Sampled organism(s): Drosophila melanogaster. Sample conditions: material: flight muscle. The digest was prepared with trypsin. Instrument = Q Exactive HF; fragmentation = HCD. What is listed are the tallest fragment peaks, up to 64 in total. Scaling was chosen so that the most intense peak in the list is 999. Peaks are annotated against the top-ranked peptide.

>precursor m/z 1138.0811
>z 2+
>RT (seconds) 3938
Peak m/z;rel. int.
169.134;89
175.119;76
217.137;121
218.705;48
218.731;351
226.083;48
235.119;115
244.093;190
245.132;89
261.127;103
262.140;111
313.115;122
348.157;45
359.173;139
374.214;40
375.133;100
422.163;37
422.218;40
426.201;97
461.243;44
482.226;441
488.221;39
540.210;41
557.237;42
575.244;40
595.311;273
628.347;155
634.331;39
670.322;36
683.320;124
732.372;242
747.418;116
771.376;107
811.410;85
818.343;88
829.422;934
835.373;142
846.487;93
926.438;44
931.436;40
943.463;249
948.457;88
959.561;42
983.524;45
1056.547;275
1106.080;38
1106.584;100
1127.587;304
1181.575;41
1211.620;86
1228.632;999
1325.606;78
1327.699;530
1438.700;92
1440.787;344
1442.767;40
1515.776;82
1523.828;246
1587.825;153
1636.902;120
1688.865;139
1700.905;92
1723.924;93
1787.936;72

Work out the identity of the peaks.
262.14 y2 +DK, 482.23 y4 +GY, 595.31 y5 +I, 732.37 y6 +H, 829.42 y7 +P, 943.46 y8 +N, 1056.55 y9 +L, 1127.59 y10 +A, 1228.63 y11 +T, 1327.70 y12 +V, 1440.79 y13 +L, 1587.83 y14 +M[+15.9949], 1700.91 y15 +L, 1787.94 y16 +S, 245.13 b2 +IM, 359.17 b3 +N, 488.22 b4 +E, 575.24 b5 +S, 835.37 b7 +LM[+15.9949], 948.46 b8 +L, 811.41 y7-H2O, 926.44 y8-NH3, 1211.62 y11-NH3, 1523.83 y14-CH4SO, 1636.90 y15-CH4SO, 557.24 b5-H2O, 670.32 b6-H2O, 771.38 b7-CH4SO, 818.34 b7-NH3, 931.44 b8-NH3, 983.52 b9-CH4SO, 217.14 a2, 1106.08 precursor-CH4SO++, 226.08 internal NE-H2O, 235.12 internal PH, 244.09 internal NE, 261.13 internal LM[+15.9949], 348.16 internal SLM[+15.9949], 374.21 internal LM[+15.9949]L, 375.13 internal MNE, 461.24 internal SLM[+15.9949]L, 683.32 internal PHIGYD

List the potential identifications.
IMNESLM[+15.9949]LVTALNPHIGYDK (99%)

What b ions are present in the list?
b2, b3, b4, b5, b7 and b8.

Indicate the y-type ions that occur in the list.
y2, y4, y5, y6, y7, y8, y9, y10, y11, y12, y13, y14, y15 and y16.